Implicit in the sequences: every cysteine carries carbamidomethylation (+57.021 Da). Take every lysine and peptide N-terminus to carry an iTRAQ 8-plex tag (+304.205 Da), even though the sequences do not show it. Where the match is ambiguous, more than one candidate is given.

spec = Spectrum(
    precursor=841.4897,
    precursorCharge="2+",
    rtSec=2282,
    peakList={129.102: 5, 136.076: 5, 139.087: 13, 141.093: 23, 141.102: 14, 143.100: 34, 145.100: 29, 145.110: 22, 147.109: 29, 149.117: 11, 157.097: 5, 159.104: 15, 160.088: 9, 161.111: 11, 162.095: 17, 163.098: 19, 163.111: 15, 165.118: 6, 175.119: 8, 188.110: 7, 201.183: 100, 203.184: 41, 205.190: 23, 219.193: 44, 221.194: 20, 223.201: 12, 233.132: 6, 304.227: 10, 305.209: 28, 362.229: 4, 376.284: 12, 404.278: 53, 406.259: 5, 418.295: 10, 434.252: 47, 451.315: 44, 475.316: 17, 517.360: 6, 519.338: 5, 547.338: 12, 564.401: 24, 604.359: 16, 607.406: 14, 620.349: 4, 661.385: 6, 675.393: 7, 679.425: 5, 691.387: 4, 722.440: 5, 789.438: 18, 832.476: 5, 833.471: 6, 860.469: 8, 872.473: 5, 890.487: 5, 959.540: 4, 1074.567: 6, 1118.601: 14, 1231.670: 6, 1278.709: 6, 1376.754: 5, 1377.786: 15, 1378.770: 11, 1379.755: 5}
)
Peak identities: {"y1 +K": 451.315, "y2 +L": 564.401, "y3 +D": 679.425, "y9": 1278.709, "b1 +V": 404.278, "b2 +A": 475.316, "b3 +E": 604.359, "b4 +G": 661.385, "b5 +Q": 789.438, "b6 +T": 890.487, "b8 +LD": 1118.601, "b9 +L": 1231.670, "b6-H2O": 872.473, "a1": 376.284, "tag ion": 305.209}
Putative peptide: VAEGQTLDLK
Reliability: 0.90
Not ruled out: -
Monoisotopic mass: 1680.9872 Da; Precursor mass error: -13.3 ppm; Explained intensity: 26%; Cleavages seen: 9 of 9; Protein's organism: Homo sapiens; Observed mass: 1680.965 Da

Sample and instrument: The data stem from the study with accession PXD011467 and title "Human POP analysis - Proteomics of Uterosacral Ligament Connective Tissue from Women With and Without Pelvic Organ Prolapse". Taxonomy: Homo sapiens. Conditions of this sample: material: uterosacral ligament connective tissue. Proteins were proteolysed with trypsin. Spectra from Q Exactive.